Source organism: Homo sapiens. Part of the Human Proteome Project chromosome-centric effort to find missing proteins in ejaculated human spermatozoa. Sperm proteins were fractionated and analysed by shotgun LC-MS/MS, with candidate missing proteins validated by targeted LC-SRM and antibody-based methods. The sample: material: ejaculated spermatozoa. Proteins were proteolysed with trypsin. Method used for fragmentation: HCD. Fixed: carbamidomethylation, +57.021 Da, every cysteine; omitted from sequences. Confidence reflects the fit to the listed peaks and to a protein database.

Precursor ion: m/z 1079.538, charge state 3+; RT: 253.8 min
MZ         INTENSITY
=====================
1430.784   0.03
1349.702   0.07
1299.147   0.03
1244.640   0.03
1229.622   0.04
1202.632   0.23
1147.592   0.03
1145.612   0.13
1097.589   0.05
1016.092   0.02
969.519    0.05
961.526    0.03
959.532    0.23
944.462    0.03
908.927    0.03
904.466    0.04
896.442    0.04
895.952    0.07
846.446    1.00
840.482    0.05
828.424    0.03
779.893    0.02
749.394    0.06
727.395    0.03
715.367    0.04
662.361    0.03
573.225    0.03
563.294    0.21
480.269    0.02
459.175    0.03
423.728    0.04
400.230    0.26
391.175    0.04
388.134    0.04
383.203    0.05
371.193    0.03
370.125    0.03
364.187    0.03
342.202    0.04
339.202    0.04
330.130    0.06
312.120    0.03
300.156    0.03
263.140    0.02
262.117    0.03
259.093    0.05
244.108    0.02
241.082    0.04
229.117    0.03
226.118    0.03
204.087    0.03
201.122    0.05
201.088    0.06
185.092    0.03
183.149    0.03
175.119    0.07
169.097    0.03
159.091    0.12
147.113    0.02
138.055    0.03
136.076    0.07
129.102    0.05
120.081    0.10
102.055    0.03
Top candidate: LDLAADKIEQFNAEEEAFGWLPSVYPQR, probability 99%
Theoretical neutral mass: 3235.5826 Da
Protein: Dynein axonemal heavy chain 7 (DNAH7, Q8WXX0)
Residues: 729-756
Observed mass: 3235.592 Da
Identified fragments: 846.446 = y7, 400.230 = y3, 959.532 = y8, 1202.632 = y10, 563.294 = y4, 1145.612 = y9, 159.091 = W immonium, 120.081 = F immonium, 1349.702 = y11, 175.119 = y1, 136.076 = Y immonium, 330.130 = int(AEE), 201.088 = int(AE), 749.394 = y6, 969.519 = b9, 259.093 = int(EE), 201.122 = a2, 383.203 = y3-NH3, 1097.589 = b10, 840.482 = b8, 342.202 = b3, 391.175 = int(FGW), 715.367 = b13++, 388.134 = int(EEE), 241.082 = int(EE-H2O), 423.728 = y7++, 371.193 = int(IEQ), 908.927 = b16++, 1244.640 = b11, 226.118 = int(PQ), 662.361 = y5, 300.156 = int(DLA), 727.395 = b7, 459.175 = int(AEEE), 262.117 = int(FN), 312.120 = int(AEE-H2O), 229.117 = b2, 370.125 = int(EEE-H2O), 185.092 = int(PS), 944.462 = b17++, 102.055 = E immonium, 244.108 = int(GW), 480.269 = y8++, 779.893 = b14++, 263.140 = int(VY)